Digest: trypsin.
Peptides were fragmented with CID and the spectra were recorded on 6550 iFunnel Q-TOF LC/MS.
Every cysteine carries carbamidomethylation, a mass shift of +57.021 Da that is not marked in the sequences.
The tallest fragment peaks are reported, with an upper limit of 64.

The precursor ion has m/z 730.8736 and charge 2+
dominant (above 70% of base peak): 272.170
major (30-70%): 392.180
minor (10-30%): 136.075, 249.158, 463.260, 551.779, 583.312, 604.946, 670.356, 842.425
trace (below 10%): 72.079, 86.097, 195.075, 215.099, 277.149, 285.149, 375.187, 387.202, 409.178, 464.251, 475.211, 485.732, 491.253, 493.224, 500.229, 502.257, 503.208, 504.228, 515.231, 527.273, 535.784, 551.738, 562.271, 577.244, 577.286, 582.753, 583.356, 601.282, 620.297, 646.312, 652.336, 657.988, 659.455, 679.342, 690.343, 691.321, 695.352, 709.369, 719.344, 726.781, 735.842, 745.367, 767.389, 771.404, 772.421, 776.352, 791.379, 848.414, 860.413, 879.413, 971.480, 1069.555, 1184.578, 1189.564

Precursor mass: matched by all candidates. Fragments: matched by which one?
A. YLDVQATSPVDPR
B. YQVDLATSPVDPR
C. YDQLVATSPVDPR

A
In terms of matched b and y ions, the counts are 13 for A, 10 for B and 9 for C.

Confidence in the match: very high
Fragment assignments: 272.170 is y2+; 392.180 is b3+; 249.158 is a2+; 136.075 is imm Y; 583.312 is y5+; 670.356 is y6+; 842.425 is y8+; 1184.578 is y11+; 86.097 is imm L/I; 1189.564 is b11+; 860.413 is b8-H2O+; 1069.555 is y10+; 72.079 is imm V; 771.404 is y7+; 491.253 is b4+; 387.202 is y3+; 791.379 is b7+; 277.149 is b2+; 690.343 is b6+; 652.336 is y6-H2O+